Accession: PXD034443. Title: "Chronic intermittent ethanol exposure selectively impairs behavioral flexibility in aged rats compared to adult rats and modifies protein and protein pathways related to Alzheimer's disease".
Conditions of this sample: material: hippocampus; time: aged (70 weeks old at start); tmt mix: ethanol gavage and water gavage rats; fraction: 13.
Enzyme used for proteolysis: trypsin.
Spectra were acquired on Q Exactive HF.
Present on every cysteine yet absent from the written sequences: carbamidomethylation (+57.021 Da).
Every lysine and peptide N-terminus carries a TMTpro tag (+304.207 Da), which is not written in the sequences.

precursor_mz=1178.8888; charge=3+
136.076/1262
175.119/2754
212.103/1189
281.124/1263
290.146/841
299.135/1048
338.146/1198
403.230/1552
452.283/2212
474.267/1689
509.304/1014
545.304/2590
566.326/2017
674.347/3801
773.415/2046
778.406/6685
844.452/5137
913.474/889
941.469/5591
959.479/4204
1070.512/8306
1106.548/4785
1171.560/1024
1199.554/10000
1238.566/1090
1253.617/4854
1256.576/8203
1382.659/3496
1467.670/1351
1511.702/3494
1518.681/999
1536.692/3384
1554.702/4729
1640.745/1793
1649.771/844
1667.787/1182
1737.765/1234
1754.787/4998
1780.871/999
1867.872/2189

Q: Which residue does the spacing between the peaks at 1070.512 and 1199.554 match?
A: Delta = 129.042; match: glutamate (E) (residue mass 129.043).

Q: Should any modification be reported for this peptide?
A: Modifications to report: none.

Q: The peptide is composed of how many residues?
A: A total of 29 residues.

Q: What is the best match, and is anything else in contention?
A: FGGPDYEEGPNSLINEEEFFDAVEAALDR
P(correct): 0.99
Other possibilities: none found

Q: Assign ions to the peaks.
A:
m/z 136.076: imm(Y)
m/z 175.119: y1
m/z 212.103: internal-PN
m/z 281.124: internal-PNS-H2O
m/z 290.146: y2
m/z 299.135: internal-PNS
m/z 403.230: y3
m/z 452.283: b1
m/z 474.267: y4
m/z 509.304: b2
m/z 545.304: y5
m/z 566.326: b3
m/z 674.347: y6
m/z 773.415: y7
m/z 778.406: b5
m/z 844.452: y8
m/z 913.474: a6
m/z 941.469: b6
m/z 959.479: y9
m/z 1070.512: b7
m/z 1106.548: y10
m/z 1171.560: a8
m/z 1199.554: b8
m/z 1238.566: b9-H2O
m/z 1253.617: y11
m/z 1256.576: b9
m/z 1382.659: y12
m/z 1467.670: b11
m/z 1511.702: y13
m/z 1536.692: b12-H2O
m/z 1554.702: b12
m/z 1640.745: y14
m/z 1649.771: b13-H2O
m/z 1667.787: b13
m/z 1737.765: y15-NH3
m/z 1754.787: y15
m/z 1780.871: b14
m/z 1867.872: y16

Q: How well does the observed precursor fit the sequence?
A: A theoretical m/z of 1178.8885 puts the error at +0.3 ppm.

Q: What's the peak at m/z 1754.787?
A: The ion at m/z 1754.787 is y15, corresponding to the last 15 residues (NEEEFFDAVEAALDR), charge 1+.